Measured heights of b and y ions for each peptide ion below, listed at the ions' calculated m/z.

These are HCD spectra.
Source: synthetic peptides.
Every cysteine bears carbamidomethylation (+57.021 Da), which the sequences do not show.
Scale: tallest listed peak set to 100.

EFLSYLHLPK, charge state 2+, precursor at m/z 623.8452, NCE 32
147.113 19 y1
244.166 100 y2
277.118 86 b2
357.250 31 y3
385.732 7 y6²⁺
390.202 7 b3
429.248 22 y7²⁺
485.790 20 y8²⁺
494.309 23 y4
559.324 5 y9²⁺
607.393 22 y5
640.298 1 b5
753.382 1 b6
770.456 22 y6
857.488 55 y7
890.441 5 b7
970.572 26 y8
1003.525 3 b8
1117.641 1 y9

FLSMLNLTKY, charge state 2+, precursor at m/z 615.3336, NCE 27
182.081 5 y1
261.160 28 b2
310.176 9 y2
348.192 8 b3
411.224 7 y3
479.232 2 b4
524.308 3 y4
592.316 2 b5
638.351 10 y5
706.359 2 b6
751.435 12 y6
819.443 2 b7
882.475 11 y7
920.491 2 b8
969.507 100 y8
1082.591 8 y9

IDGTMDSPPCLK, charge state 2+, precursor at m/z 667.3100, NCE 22
147.113 13 y1
229.118 41 b2
260.197 5 y2
286.140 12 b3
387.187 33 b4
420.228 4 y3
474.220 5 y8²⁺
517.280 21 y4
518.228 14 b5
553.254 21 y10²⁺
610.768 19 y11²⁺
614.333 95 y5
633.255 25 b6
701.365 64 y6
720.287 17 b7
816.392 100 y7
947.432 88 y8
1048.480 16 y9
1105.502 60 y10
1187.507 13 b11
1220.529 39 y11

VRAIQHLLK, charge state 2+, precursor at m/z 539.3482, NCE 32
147.113 22 y1
256.177 2 b2
260.197 29 y2
284.682 1 b5²⁺
327.214 1 b3
353.211 100 b6²⁺
373.281 7 y3
409.753 68 b7²⁺
440.298 3 b4
466.295 19 b8²⁺
510.340 3 y4
568.357 31 b5
705.415 40 b6
818.500 21 b7
822.520 3 y7
931.584 8 b8

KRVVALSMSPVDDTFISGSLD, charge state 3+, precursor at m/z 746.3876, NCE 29
134.045 20 y1
247.129 61 y2
285.203 2 b2
334.161 5 y3
334.234 3 b6²⁺
377.750 2 b7²⁺
391.182 4 y4
443.271 5 b8²⁺
478.214 13 y5
483.340 4 b4
486.787 15 b9²⁺
535.313 5 b10²⁺
554.377 4 b5
584.847 7 b11²⁺
591.298 5 y6
642.361 7 b12²⁺
667.461 11 b6
699.874 11 b13²⁺
750.398 42 b14²⁺
754.493 10 b7
823.932 100 b15²⁺
880.474 58 b16²⁺
885.534 9 b8
923.990 15 b17²⁺
952.501 13 b18²⁺
972.566 14 b9
996.017 28 b19²⁺
1168.687 3 b11
1283.714 2 b12

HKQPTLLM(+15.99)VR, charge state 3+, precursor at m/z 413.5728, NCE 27
175.119 14 y1
211.115 1 y3²⁺
266.161 11 b2
267.657 14 y4²⁺
274.187 14 y2
296.664 30 b5²⁺
324.199 4 y5²⁺
353.206 24 b6²⁺
394.220 20 b3
409.748 6 b7²⁺
421.223 51 y3
423.249 8 y7²⁺
483.266 3 b8²⁺
532.800 7 b9²⁺
534.307 100 y4
592.320 7 b5
647.391 67 y5
705.404 8 b6
748.439 10 y6
845.491 4 y7

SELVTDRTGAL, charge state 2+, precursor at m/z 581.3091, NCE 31
132.102 6 y1
203.139 3 y2
217.082 82 b2
330.166 46 b3
429.234 4 b4
517.309 9 y5
632.336 15 y6
733.384 100 y7
801.410 2 b7
832.452 61 y8
902.458 1 b8
945.536 35 y9
959.479 3 b9
1030.516 4 b10